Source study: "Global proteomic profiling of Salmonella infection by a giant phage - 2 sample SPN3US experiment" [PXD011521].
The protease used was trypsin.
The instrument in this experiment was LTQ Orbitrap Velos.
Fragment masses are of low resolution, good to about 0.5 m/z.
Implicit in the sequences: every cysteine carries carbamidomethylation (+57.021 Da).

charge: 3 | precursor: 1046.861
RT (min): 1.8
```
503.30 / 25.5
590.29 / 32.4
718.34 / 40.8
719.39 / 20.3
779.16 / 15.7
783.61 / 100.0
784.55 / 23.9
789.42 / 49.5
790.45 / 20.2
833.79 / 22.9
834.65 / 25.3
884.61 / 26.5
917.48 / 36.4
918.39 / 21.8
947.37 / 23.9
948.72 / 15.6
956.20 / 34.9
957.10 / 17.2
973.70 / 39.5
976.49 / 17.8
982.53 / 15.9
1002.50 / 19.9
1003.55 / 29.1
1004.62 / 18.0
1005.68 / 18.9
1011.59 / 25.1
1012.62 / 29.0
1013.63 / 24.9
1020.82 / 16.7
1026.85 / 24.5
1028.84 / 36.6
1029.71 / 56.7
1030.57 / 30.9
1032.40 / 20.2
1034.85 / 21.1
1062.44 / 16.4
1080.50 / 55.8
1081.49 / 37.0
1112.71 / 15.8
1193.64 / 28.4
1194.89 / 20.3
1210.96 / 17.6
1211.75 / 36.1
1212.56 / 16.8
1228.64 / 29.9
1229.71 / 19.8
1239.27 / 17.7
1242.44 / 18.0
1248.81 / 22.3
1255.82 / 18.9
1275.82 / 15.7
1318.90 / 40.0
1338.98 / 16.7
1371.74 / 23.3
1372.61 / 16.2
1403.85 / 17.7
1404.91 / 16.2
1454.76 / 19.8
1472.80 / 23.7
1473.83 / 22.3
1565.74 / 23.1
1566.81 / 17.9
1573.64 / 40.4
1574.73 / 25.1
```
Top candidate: ELGSNEPFQLLE(+14.02)TTPQFIYQAQSGLTGR (35%) / something unlisted (65%)
Neutral mass: 3137.561 Da
Matched peaks:
- y5+, 503.30
- y6+, 590.29
- y7+, 718.34
- y7+ isotope, 719.39
- y14++, 783.61
- y8+, 789.42
- y8+ isotope, 790.45
- y15++, 833.79
- y16++, 884.61
- y9+, 917.48
- y9+ isotope, 918.39
- y17++, 956.20
- b17++, 973.70
- b9+, 1002.50
- y18-H2O++, 1003.55
- y18++, 1012.62
- y10+, 1080.50
- y10+ isotope, 1081.49
- y11+, 1193.64
- b21++, 1210.96
- b11+, 1228.64
- b11+ isotope, 1229.71
- b23++, 1318.90
- b12+, 1371.74
- b12+ isotope, 1372.61
- b25++, 1403.85
- b13+, 1472.80
- b13+ isotope, 1473.83
- y14+, 1565.74
- y14+ isotope, 1566.81
- b14+, 1573.64
- b14+ isotope, 1574.73